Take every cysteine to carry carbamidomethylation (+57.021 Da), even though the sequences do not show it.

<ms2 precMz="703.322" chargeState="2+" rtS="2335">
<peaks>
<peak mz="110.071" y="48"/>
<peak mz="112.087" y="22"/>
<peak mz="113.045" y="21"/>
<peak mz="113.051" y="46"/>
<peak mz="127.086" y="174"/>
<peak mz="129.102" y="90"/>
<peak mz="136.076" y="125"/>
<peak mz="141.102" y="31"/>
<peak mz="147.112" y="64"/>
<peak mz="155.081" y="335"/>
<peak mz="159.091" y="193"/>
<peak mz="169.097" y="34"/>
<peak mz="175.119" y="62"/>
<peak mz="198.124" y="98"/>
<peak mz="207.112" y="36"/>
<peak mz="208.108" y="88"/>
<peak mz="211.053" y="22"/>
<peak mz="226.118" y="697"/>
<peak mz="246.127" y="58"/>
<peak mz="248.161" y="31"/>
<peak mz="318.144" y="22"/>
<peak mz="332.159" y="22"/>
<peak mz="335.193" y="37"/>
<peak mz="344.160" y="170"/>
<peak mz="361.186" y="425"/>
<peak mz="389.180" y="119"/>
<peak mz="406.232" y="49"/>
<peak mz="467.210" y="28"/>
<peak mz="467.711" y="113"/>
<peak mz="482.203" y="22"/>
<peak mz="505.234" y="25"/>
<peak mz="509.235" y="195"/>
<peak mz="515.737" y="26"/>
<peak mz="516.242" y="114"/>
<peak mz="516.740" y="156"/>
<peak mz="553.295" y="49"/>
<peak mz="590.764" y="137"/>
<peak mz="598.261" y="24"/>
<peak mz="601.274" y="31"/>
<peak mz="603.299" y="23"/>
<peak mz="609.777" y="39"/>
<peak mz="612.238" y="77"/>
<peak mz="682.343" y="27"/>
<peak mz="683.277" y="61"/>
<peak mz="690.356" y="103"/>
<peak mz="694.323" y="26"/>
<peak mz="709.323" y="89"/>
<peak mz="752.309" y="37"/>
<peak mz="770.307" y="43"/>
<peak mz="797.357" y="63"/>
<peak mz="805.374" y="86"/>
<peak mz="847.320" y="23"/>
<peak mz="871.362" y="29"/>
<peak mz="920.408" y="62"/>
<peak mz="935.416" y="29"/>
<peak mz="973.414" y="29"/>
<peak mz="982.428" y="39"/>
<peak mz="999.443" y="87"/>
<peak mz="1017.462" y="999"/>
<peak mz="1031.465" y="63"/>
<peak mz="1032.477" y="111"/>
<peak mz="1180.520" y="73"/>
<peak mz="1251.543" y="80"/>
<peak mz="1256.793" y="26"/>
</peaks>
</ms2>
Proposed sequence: GPAYPDDHFASTK, confident
Calculated monoisotopic mass: 1404.6310 Da; Matched intensity: 71%; Taxon: Marchantia polymorpha; Order not fixed by the main ion series: G1-P2
Assigned peaks: y1 (147.112) | y2 (248.161) | y3 (335.193) | y4 (406.232) | y5 (553.295) | y6 (690.356) | y7 (805.374) | y8 (920.408) | y9 (1017.462) | y9 2+ (509.235) | y10 (1180.520) | y10 2+ (590.764) | y11 (1251.543) | b2 (155.081) | b3 (226.118) | b4 (389.180) | b6 (601.274) | y1-H2O (129.102) | y9-H2O (999.443) | b3-H2O (208.108) | a2 (127.086) | a3 (198.124) | a4 (361.186) | parent-H2O 2+ (694.323) | int(PA-CO) (141.102) | int(PA) (169.097) | int(PAY) (332.159) | int(PDDHF) (612.238) | int(PDDHFA) (683.277) | Imm-H (110.071) | Imm-Y (136.076)

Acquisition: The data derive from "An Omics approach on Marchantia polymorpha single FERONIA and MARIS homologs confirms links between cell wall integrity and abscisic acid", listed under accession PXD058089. Organism: Marchantia polymorpha. Recorded for this sample: run type: fraction series; material: thallus with rhizoids; pooled conditions: Tak-1, Tak-2, Mpfer-1, Mpmri-1; extract: strong cation exchange fractionation; fraction: SCX fraction 7. The proteins were cleaved with trypsin. Fragmentation: HCD; instrument: Q Exactive Plus.